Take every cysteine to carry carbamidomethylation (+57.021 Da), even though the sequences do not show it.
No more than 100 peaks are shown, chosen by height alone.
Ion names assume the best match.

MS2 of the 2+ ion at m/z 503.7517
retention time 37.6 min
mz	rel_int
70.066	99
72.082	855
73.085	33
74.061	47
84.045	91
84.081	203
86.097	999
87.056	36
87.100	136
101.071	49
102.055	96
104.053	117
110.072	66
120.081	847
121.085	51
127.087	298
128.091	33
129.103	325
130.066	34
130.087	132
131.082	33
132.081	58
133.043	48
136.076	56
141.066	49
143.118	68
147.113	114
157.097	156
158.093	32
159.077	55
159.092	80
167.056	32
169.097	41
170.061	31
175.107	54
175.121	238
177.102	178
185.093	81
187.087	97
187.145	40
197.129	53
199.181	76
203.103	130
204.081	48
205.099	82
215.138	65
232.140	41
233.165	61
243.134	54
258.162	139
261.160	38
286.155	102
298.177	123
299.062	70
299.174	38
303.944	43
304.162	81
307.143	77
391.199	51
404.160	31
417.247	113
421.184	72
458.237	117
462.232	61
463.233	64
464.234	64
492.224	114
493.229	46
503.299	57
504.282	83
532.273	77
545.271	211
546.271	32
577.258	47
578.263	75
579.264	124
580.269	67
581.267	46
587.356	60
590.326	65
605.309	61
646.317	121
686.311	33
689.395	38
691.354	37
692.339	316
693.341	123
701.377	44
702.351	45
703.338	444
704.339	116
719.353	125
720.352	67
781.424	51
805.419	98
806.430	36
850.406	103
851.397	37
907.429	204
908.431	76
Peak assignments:
72.082: imm(V)
73.085: imm(V) isotope
84.045: imm(E-H2O)
86.097: imm(L/I)
87.056: imm(N)
87.100: imm(L/I) isotope
102.055: imm(E)
120.081: imm(F)
121.085: imm(F) isotope
129.103: a2
157.097: b2
158.093: y1-NH3
175.121: y1
177.102: internal GF-CO
205.099: internal GF
215.138: internal LE-CO
243.134: internal LE
286.155: b3-H2O
417.247: y3
532.273: y4
646.317: y5
686.311: b7-NH3
703.338: b7
704.339: b7 isotope
850.406: y7
907.429: y8
908.431: y8 isotope
Top candidate: VGFGNDLER 99%
Modifications: none | Precursor error: +0.9 ppm | Matched intensity: 50% | Bonds covered: 7 of 8 | Protein's organism: Mus musculus | Observed mass: 1005.489 Da

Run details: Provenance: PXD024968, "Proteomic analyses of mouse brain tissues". The sample was sourced from Mus musculus. Tissue proteins run briefly into an SDS-PAGE gel, single band excised, trypsin digested; label-free shotgun LC-MS/MS on a Q Exactive HF; Mascot search against mouse SwissProt. Peptides were generated by digestion with trypsin. Measured on Q Exactive HF (HCD).